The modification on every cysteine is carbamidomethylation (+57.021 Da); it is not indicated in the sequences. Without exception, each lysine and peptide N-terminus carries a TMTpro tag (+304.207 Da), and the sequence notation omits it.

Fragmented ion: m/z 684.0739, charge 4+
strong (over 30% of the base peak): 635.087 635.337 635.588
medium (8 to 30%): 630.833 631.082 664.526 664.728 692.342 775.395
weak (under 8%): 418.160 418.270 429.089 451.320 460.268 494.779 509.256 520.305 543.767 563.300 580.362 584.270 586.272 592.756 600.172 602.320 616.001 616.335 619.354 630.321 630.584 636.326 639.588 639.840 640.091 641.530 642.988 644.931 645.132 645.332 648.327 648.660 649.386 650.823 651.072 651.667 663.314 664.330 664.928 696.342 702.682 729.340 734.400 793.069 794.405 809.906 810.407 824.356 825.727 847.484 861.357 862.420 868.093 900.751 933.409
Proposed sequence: EEEPIFTRQDS(+79.97)NRS(+79.97)EK
Certainty: high
PTMs: phosphorylation on S11 and phosphorylation on S14; Elemental formula: C97[13C]14H181N27[15N]4O44P2; Calculated mass: 2732.2705 Da; Mass error: -1.5 ppm; Cleavages seen: 6 of 15; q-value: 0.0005; Neutral mass: 2732.266 Da; Residues whose order the peaks leave open: E1-E2, P4-D10, N12-S14
Peak annotations: y1 451.32; y5-H3PO4^2 460.27; y5^2 509.26; y6-H3PO4^2 543.77; b2 563.30; y2 580.36; y6^2 592.76; y3-H3PO4 649.39; b3 692.34; b10^2 775.40; b11-H3PO4^2 809.91; b11-H3PO4^2+i 810.41

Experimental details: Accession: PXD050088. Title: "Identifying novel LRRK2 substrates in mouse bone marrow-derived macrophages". The sample derives from Mus musculus. The proteins underwent trypsin digestion. The peptide ions were fragmented by CID; the mass spectrometer was Orbitrap Eclipse.